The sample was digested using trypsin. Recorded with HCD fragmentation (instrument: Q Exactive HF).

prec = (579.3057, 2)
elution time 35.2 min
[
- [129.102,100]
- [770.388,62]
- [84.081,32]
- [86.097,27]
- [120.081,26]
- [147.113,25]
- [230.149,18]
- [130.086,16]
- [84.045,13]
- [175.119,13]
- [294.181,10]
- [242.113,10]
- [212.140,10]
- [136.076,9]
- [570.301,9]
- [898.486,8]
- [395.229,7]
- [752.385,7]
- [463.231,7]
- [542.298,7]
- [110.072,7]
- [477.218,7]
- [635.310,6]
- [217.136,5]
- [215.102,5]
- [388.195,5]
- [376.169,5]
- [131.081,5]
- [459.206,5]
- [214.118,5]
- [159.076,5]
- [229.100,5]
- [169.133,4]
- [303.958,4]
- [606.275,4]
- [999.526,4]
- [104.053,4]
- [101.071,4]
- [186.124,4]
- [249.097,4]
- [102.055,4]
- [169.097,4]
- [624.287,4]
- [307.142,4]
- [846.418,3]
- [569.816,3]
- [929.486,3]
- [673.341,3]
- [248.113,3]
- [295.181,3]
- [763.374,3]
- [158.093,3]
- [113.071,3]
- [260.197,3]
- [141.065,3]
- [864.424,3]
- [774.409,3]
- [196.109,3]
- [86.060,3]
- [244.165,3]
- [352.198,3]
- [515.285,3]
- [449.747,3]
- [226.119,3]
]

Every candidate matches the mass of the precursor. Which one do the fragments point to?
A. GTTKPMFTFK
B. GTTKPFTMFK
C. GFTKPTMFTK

Choice A (GTTKPMFTFK).

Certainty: 99%
Marked peaks: Imm-K-NH3 = 84.081 | Imm-M = 104.053 | Imm-F = 120.081 | y1-H2O+ = 129.102 | y1-NH3+ = 130.086 | a2+ = 131.081 | b2-H2O+ = 141.065 | y1+ = 147.113 | b2+ = 159.076 | b3-H2O+ = 242.113 | y2+ = 294.181 | int. PMF = 376.169 | y3+ = 395.229 | y7++ = 449.747 | int. PMFT = 477.218 | y4+ = 542.298 | parent-H2O++ = 570.301 | int. PMFTF = 624.287 | y5+ = 673.341 | y6-H2O+ = 752.385 | b7+ = 763.374 | y6+ = 770.388 | b8-H2O+ = 846.418 | b8+ = 864.424 | y7+ = 898.486 | y8+ = 999.526